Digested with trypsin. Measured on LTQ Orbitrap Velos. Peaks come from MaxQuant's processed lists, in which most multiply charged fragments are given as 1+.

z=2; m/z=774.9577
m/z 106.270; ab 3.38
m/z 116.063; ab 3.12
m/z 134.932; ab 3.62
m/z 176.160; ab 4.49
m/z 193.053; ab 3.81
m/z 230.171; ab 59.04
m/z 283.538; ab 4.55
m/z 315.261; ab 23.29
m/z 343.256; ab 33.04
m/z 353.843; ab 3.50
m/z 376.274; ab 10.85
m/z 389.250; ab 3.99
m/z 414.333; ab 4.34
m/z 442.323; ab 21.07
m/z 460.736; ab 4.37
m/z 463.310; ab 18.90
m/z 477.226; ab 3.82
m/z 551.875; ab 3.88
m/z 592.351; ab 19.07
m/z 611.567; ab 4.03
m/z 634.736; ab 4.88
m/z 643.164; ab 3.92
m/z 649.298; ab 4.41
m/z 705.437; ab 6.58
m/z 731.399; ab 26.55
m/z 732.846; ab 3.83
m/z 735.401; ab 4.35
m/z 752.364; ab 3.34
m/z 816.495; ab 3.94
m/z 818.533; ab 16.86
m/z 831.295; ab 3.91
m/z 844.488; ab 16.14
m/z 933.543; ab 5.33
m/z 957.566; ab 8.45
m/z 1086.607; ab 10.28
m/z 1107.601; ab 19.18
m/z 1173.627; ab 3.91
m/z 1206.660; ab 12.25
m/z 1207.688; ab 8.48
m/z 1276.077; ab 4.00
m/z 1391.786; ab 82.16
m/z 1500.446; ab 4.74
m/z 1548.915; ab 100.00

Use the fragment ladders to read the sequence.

Precursor neutral mass is 1547.901 Da (m/z 774.9577, charge state 2+).

We read the y series from the C-terminus, starting from water plus a proton (19.018):
y1 376.274: +357.256 = K(+229.16)
y2 463.310: +87.036 = S
y3 592.351: +129.041 = E
y4 705.437: +113.086 = L/I
y5 818.533: +113.096 = L/I
y6 933.543: +115.010 = D
y7 1107.601: +174.058 = C(+71.04)
y8 1206.660: +99.059 = V
Gap between the last y ion and the whole peptide (MH+): 342.25 = L/I with the terminal +229.16

The b ions, taken from the N-terminus, build up from a proton (1.007):
b1 343.256: +342.249 = L/I with the terminal +229.16
b2 442.323: +99.067 = V
b4 731.399: +289.076 = a gap consistent with C(+71.04) + D
b5 844.488: +113.089 = L/I
b6 957.566: +113.078 = L/I
b7 1086.607: +129.041 = E
b8 1173.627: +87.020 = S
What remains between the final b ion and the whole peptide (MH+, less water)? 357.27 = K(+229.16)

Answer: the peptide is [TMT6plex]-IVC[Propionamide]DLIESK[TMT6plex], with calculated mass 1547.900 Da. The masses do not tell L from I, so that choice is not read from the ladders.

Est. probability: 99%
Fragment matches: 1548.915: precursor | 230.171: cleaved tag | 343.256: b1 | 731.399: b4 | 315.261: a1 | 442.323: b2 | 1107.601: y7 | 592.351: y3 | 463.310: y2 | 818.533: y5 | 844.488: b5 | 1206.660: y8 | 376.274: y1 | 1086.607: b7 | 957.566: b6 | 705.437: y4 | 933.543: y6 | 414.333: a2 | 1173.627: b8